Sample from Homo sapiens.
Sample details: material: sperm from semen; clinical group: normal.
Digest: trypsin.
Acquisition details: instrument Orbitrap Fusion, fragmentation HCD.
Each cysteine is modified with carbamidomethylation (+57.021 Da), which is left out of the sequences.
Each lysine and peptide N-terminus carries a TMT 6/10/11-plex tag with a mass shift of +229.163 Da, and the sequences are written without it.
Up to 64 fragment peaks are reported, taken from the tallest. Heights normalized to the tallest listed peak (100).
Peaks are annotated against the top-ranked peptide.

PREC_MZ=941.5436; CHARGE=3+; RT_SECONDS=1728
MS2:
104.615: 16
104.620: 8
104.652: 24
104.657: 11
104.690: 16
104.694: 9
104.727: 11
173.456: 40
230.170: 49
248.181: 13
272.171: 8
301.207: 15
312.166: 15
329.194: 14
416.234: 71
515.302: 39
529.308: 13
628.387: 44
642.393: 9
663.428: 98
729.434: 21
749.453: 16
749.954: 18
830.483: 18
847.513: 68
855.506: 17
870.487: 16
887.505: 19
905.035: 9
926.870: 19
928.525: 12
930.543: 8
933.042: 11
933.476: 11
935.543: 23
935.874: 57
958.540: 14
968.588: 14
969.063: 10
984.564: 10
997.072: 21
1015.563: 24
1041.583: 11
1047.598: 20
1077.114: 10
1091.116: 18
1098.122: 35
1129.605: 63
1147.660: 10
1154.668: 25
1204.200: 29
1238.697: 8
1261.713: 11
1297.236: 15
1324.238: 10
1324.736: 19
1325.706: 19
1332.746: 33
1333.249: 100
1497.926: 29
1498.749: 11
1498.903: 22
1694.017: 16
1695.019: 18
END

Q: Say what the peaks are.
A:
intact tag: 230.170
y2: 272.171
b1: 301.207
y3-NH3: 312.166
y3: 329.194
b2: 416.234
b3: 515.302
y5: 529.308
b4: 628.387
y6: 642.393
y10++: 663.428
b5: 729.434
y12++: 749.453
y12++ isotope: 749.954
b6: 830.483
y14++: 847.513
y8: 855.506
b7: 887.505
a8: 930.543
y16++: 933.042
p-H2O+++: 935.543
p-NH3+++: 935.874
b8: 958.540
y9: 968.588
b16++: 984.564
y18++: 997.072
b9: 1015.563
b17++: 1041.583
y19++: 1047.598
b18++: 1091.116
y20++: 1098.122
b10: 1129.605
b19++: 1147.660
y21++: 1154.668
y22++: 1204.200
y23++: 1261.713
y14: 1694.017
y14 isotope: 1695.019

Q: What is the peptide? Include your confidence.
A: ADVLTTGAGNPVGDKLNVITVGPR (secure, 99%)